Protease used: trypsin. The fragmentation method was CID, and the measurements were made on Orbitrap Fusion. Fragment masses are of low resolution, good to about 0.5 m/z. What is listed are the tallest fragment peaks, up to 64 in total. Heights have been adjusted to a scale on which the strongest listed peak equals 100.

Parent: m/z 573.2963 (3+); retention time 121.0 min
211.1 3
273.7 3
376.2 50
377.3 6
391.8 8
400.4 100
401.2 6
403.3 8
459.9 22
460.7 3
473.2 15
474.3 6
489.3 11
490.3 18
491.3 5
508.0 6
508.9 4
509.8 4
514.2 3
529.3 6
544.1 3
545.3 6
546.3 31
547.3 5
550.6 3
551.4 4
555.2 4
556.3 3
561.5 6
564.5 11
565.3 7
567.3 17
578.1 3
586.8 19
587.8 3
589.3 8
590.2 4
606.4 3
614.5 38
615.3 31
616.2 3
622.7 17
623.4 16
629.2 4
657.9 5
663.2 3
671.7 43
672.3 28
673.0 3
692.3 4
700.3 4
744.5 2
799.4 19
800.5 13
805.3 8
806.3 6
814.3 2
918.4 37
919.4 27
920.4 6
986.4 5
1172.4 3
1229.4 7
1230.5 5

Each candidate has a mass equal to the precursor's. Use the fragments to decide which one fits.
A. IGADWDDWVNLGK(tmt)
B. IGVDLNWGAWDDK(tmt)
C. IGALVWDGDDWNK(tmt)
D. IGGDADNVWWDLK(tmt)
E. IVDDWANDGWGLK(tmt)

Answer: E

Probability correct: 99%
Assigned peaks:
273.7: y3++
376.2: y1
377.3: y1 isotope
489.3: y2
529.3: y3-NH3
545.3: y8++
546.3: y3
547.3: y3 isotope
567.3: precursor-H2O+++
586.8: b10++
629.2: b5
671.7: b12++
700.3: b6
814.3: b7
986.4: b9
1172.4: b10
1229.4: b11
1230.5: b11 isotope